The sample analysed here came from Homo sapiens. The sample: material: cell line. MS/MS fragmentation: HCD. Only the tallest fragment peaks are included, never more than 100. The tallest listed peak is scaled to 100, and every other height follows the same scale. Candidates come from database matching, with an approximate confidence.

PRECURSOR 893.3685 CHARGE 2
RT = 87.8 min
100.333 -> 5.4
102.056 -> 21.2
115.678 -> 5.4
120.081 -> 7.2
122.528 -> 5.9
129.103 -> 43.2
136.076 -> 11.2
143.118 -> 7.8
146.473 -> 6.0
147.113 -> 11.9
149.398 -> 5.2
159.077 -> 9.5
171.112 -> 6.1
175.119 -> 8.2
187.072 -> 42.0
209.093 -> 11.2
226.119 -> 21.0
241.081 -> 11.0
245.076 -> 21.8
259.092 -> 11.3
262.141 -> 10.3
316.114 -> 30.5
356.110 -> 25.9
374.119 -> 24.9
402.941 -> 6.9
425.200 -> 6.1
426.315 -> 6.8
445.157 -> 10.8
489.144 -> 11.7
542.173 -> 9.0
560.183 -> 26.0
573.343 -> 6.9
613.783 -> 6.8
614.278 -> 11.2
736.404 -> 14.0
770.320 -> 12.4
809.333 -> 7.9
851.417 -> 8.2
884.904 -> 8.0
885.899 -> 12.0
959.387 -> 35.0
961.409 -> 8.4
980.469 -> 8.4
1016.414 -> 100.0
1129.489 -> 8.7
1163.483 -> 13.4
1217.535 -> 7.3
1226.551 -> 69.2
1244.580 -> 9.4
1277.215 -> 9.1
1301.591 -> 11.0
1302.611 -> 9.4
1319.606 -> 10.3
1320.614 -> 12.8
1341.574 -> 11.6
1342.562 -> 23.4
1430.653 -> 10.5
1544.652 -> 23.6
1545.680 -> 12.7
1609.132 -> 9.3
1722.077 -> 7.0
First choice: ADEEDPLGPNC[Carbamidomethyl]YYDK
Assignment confidence: 99%
PTMs: carbamidomethylation on C11
Calculated mass: 1784.7199 Da
Cleavages seen: 10 of 14
Source protein: Protein LSM14 homolog A (LSM14A, Q8ND56)
Observed mass: 1784.722 Da
Marked peaks: imm. E 102.056, y1-H2O 129.103, imm. Y 136.076, int. LG-CO 143.118, y1 147.113, a2 159.077, int. LG 171.112, b2 187.072, int. EE-H2O 241.081, int. DE 245.076, int. EE 259.092, y2 262.141, b3 316.114, int. DEE-H2O 356.110, int. DEE 374.119, y3 425.200, b4 445.157, int. DEED 489.144, b5-H2O 542.173, b5 560.183, y10++ 613.783, b7 770.320, b8-H2O 809.333, y7 959.387, y8 1016.414, y9 1129.489, y10 1226.551, y11 1341.574